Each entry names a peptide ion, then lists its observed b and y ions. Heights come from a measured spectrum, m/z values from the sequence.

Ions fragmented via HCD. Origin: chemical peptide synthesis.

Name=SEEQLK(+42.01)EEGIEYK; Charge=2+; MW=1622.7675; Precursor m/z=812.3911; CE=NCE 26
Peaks
	[147.113,11] y1
	[217.082,34] b2
	[310.176,33] y2
	[346.124,20] b3
	[439.219,34] y3
	[474.183,28] b4
	[519.261,3] y8 2+
	[552.303,6] y4
	[575.803,6] y9 2+
	[587.267,24] b5
	[609.324,36] y5
	[639.832,10] y10 2+
	[704.354,12] y11 2+
	[738.367,34] y6
	[757.373,16] b6
	[867.409,78] y7
	[886.415,8] b7
	[1015.458,6] b8
	[1037.515,100] y8
	[1072.479,6] b9
	[1150.599,60] y9
	[1185.563,7] b10
	[1278.658,17] y10
	[1314.606,4] b11
	[1407.700,13] y11

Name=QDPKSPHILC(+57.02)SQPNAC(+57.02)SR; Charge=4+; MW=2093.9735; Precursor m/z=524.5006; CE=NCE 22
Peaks
	[211.594,1] y3 2+
	[244.093,7] b2
	[247.113,3] y4 2+
	[262.151,6] y2
	[352.661,100] y6 2+
	[392.866,4] b10 3+
	[395.696,1] b7 2+
	[421.877,7] b11 3+
	[422.182,16] y3
	[452.238,1] b8 2+
	[464.563,13] b12 3+
	[493.219,30] y4
	[508.780,4] b9 2+
	[534.928,3] b14 3+
	[558.607,4] b15 3+
	[588.795,18] b10 2+
	[607.262,15] y5
	[617.970,3] y16 3+
	[632.311,37] b11 2+
	[696.340,52] b12 2+
	[704.314,88] y6
	[801.888,2] b14 2+
	[837.407,1] b15 2+

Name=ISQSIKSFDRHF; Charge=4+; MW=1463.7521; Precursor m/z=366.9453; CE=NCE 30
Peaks
	[166.086,27] y1
	[201.123,10] b2
	[230.127,6] y3 2+
	[303.145,9] y2
	[379.533,4] y9 3+
	[404.690,15] y6 2+
	[416.214,12] b4
	[451.230,9] y11 3+
	[459.246,22] y3
	[468.738,74] y7 2+
	[525.280,18] y8 2+
	[568.796,73] y9 2+
	[574.273,28] y4
	[632.825,9] y10 2+
	[721.342,35] y5
	[808.374,100] y6
	[936.469,34] y7

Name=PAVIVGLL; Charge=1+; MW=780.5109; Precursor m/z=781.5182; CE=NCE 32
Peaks
	[169.097,30] b2
	[245.186,3] y2
	[268.166,100] b3
	[302.207,3] y3
	[381.250,68] b4
	[401.276,4] y4
	[480.318,17] b5
	[514.360,3] y5
	[537.340,27] b6
	[650.424,7] b7

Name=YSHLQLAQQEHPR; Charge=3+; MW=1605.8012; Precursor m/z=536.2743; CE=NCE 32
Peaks
	[175.119,23] y1
	[205.119,14] y3 2+
	[251.103,7] b2
	[272.172,100] y2
	[315.156,5] b5 2+
	[333.670,3] y5 2+
	[371.698,5] b6 2+
	[388.162,40] b3
	[397.699,4] y6 2+
	[409.231,49] y3
	[433.217,9] y7 2+
	[471.246,4] b8 2+
	[489.759,12] y8 2+
	[501.246,22] b4
	[535.275,3] b9 2+
	[538.273,67] y4
	[553.789,12] y9 2+
	[610.331,17] y10 2+
	[629.304,49] b5
	[666.332,88] y5
	[668.326,5] b11 2+
	[678.860,26] y11 2+
	[742.388,37] b6
	[794.390,57] y6
	[813.425,37] b7
	[865.427,31] y7
	[941.484,14] b8
	[978.512,18] y8
	[1106.570,4] y9
	[1198.585,10] b10

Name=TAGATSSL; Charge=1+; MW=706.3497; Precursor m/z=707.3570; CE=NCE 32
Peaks
	[173.092,26] b2
	[219.134,46] y2
	[230.114,100] b3
	[301.151,71] b4
	[402.198,32] b5
	[407.214,17] y4

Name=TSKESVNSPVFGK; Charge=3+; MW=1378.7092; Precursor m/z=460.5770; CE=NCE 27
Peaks
	[147.113,6] y1
	[189.087,11] b2
	[204.134,17] y2
	[267.132,2] b5 2+
	[274.166,44] y5 2+
	[316.666,3] b6 2+
	[317.182,3] b3
	[317.682,11] y6 2+
	[351.203,49] y3
	[373.688,10] b7 2+
	[374.703,2] y7 2+
	[417.204,9] b8 2+
	[446.225,5] b4
	[450.271,26] y4
	[533.257,19] b5
	[547.324,100] y5
	[596.322,14] y11 2+
	[632.325,27] b6
	[634.356,40] y6
	[639.838,14] y12 2+
	[746.368,11] b7
	[748.399,33] y7
	[833.400,4] b8
	[934.499,2] y9
	[1063.542,2] y10

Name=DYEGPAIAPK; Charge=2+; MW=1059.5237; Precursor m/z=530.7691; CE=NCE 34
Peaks
	[147.113,15] y1
	[244.166,79] y2
	[279.098,55] b2
	[298.692,7] y6 2+
	[315.203,79] y3
	[408.140,5] b3
	[428.287,14] y4
	[499.324,7] y5
	[596.377,36] y6
	[653.398,100] y7
	[782.441,74] y8

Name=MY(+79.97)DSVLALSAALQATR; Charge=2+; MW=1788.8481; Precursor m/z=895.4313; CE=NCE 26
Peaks
	[175.119,4] y1
	[276.167,6] y2
	[347.204,13] y3
	[375.077,17] b2
	[475.262,18] y4
	[490.104,23] b3
	[577.136,25] b4
	[588.346,18] y5
	[659.383,25] y6
	[676.205,21] b5
	[730.421,35] y7
	[789.289,19] b6
	[817.453,97] y8
	[860.326,27] b7
	[930.537,79] y9
	[973.410,16] b8
	[1001.574,100] y10
	[1060.442,2] b9
	[1114.658,92] y11
	[1131.479,1] b10
	[1202.516,4] b11
	[1213.726,10] y12
	[1300.758,8] y13
	[1415.785,6] y14
	[1443.659,1] b13

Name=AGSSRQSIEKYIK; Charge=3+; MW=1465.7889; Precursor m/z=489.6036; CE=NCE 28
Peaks
	[147.113,91] y1
	[260.197,12] y2
	[423.260,11] y3
	[440.761,13] y7 2+
	[459.231,77] b5
	[551.355,17] y4
	[587.290,86] b6
	[604.307,95] b11 2+
	[660.849,42] b12 2+
	[674.322,91] b7
	[680.398,100] y5
	[787.406,18] b8
	[793.482,49] y6
	[880.514,90] y7
	[916.448,40] b9

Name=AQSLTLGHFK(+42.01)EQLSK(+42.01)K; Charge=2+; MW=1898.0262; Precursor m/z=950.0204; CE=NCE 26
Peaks
	[147.113,6] y1
	[200.103,19] b2
	[287.135,15] b3
	[317.218,41] y2
	[404.250,52] y3
	[501.267,17] b5
	[517.334,22] y4
	[614.351,6] b6
	[614.838,7] y9 2+
	[645.393,16] y5
	[691.857,16] b12 2+
	[699.891,13] y11 2+
	[748.399,6] b13 2+
	[750.414,37] y12 2+
	[774.436,26] y6
	[806.956,28] y13 2+
	[808.431,20] b8
	[850.473,87] y14 2+
	[876.968,20] b15 2+
	[914.502,7] y15 2+
	[944.541,23] y7
	[955.500,22] b9
	[1091.609,44] y8
	[1125.605,21] b10
	[1228.668,46] y9
	[1254.648,27] b11
	[1285.690,100] y10
	[1382.706,26] b12
	[1398.774,37] y11
	[1495.790,29] b13
	[1499.822,34] y12
	[1582.822,17] b14

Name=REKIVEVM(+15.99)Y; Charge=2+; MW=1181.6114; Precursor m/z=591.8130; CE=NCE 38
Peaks
	[182.081,14] y1
	[286.151,6] b2
	[313.703,5] b5 2+
	[329.117,32] y2
	[378.224,7] b6 2+
	[414.246,16] b3
	[427.758,8] b7 2+
	[428.185,2] y3
	[501.276,3] b8 2+
	[527.330,17] b4
	[626.398,22] b5
	[755.441,100] b6
	[854.509,23] b7
	[1001.545,2] b8

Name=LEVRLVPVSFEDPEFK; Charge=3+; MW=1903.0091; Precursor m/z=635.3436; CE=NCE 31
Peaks
	[147.113,9] y1
	[243.134,8] b2
	[294.181,25] y2
	[355.732,15] b6 2+
	[404.258,38] b7 2+
	[498.303,11] b4
	[520.277,81] y4
	[597.787,7] y10 2+
	[611.388,17] b5
	[635.304,41] y5
	[710.456,100] b6
	[764.346,31] y6
	[831.448,8] y14 2+
	[906.577,25] b8
	[911.415,30] y7
	[993.609,20] b9
	[998.447,69] y8
	[1097.515,8] y9
	[1194.568,9] y10

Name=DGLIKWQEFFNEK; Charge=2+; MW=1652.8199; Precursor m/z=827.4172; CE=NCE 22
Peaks
	[147.113,9] y1
	[276.155,6] y2
	[286.140,51] b3
	[390.198,11] y3
	[399.224,34] b4
	[527.319,5] b5
	[537.267,11] y4
	[628.309,32] y9 2+
	[684.335,16] y5
	[684.851,23] y10 2+
	[689.843,3] b11 2+
	[713.398,15] b6
	[741.393,5] y11 2+
	[754.364,5] b12 2+
	[769.904,100] y12 2+
	[813.378,15] y6
	[841.457,10] b7
	[941.436,19] y7
	[970.499,12] b8
	[1117.568,7] b9
	[1127.516,53] y8
	[1255.611,22] y9
	[1264.636,7] b10
	[1368.695,4] y10
	[1378.679,4] b11
	[1507.722,7] b12